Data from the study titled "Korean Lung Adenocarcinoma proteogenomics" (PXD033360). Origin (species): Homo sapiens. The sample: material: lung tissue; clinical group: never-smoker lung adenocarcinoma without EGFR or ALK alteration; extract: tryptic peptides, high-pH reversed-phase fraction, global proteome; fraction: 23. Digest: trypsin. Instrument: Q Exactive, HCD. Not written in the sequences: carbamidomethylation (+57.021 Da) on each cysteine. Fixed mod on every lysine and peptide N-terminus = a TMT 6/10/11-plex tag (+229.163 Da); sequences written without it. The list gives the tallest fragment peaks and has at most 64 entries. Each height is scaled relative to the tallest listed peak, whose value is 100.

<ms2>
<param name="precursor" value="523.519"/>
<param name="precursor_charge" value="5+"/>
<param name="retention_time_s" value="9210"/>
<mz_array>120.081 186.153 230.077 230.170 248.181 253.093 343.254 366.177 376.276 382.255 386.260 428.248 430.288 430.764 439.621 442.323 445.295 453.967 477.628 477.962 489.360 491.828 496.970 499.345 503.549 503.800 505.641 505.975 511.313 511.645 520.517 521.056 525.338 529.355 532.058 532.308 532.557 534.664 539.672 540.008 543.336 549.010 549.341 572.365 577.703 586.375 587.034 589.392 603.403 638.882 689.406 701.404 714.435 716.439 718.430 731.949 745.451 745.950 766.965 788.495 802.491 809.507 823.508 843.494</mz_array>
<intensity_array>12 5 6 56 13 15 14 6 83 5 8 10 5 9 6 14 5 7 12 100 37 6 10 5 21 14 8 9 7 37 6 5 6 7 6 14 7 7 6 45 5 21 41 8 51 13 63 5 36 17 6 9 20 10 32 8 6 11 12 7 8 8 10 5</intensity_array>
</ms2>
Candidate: LVFRDVKDTILHDNLK
P(correct): 0.99
Other possibilities: n/a
Modified residues: only the fixed ones | Elemental formula: C111[13C]12H204N27[15N]3O31 | Explained intensity: 60% | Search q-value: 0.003 | From protein: Guanine nucleotide-binding protein subunit alpha-13 (GNA13, Q14344) | Location: 357-372 | Organism: Homo sapiens | Residues the ladder does not order: R4-D5, V6-K7
Explained peaks: y1 = 376.276, y2 = 489.360, y3 = 603.403, y4 = 718.430, y5++ = 428.248, b1 = 343.254, b2 = 442.323, b3 = 589.392, b5++ = 430.764, b7+++ = 439.621, b8++ = 716.439, b8+++ = 477.962, b9++ = 766.965, b9+++ = 511.645, b10++ = 823.508, b10+++ = 549.341, b11+++ = 587.034, y3-NH3 = 586.375, y4-NH3 = 701.404, b5-NH3 = 843.494, internal DN = 230.077, internal HD = 253.093, internal LHD = 366.177, imm. F = 120.081, whole tag = 230.170